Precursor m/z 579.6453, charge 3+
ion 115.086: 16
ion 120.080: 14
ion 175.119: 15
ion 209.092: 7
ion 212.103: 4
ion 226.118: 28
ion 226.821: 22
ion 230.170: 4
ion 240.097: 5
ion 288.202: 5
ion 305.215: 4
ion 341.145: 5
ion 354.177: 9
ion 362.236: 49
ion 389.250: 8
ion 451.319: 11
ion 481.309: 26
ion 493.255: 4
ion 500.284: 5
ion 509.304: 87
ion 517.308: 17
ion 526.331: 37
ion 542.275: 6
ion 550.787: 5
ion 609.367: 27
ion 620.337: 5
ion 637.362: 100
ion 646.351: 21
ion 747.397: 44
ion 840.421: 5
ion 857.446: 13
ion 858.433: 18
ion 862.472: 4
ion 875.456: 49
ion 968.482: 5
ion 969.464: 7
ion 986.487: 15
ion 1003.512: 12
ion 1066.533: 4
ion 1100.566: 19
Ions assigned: y1 175.119 | y2 288.202 | y3 389.250 | y4 517.308 | y5 646.351 | y6 747.397 | y7 875.456 | y8 1003.512 | y9 1100.566 | y9(2+) 550.787 | b1 362.236 | b2 509.304 | b3 637.362 | b5 862.472 | y4-17 500.284 | y7-18 857.446 | y7-17 858.433 | y8-17 986.487 | y8-18(2+) 493.255 | y9-17(2+) 542.275 | b3-17 620.337 | a2 481.309 | a3 609.367 | QP internal 226.118 | QPQ internal 354.177 | imm F 120.080 | intact tag 305.215
Ranked matches:
#1 [+304.2071]-GFQPQQTEQTLR - confident
Modified residues: a TMTpro tag on the N-terminus
Formula: C69[13C]7H122N20[15N]2O24
Matched intensity: 82%
Backbone bonds with an ion: 11 of 11
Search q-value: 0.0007
Precursor neutral mass: 1735.914 Da

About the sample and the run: Enzymatic digestion was performed using trypsin. Source instrument: Orbitrap Fusion Lumos.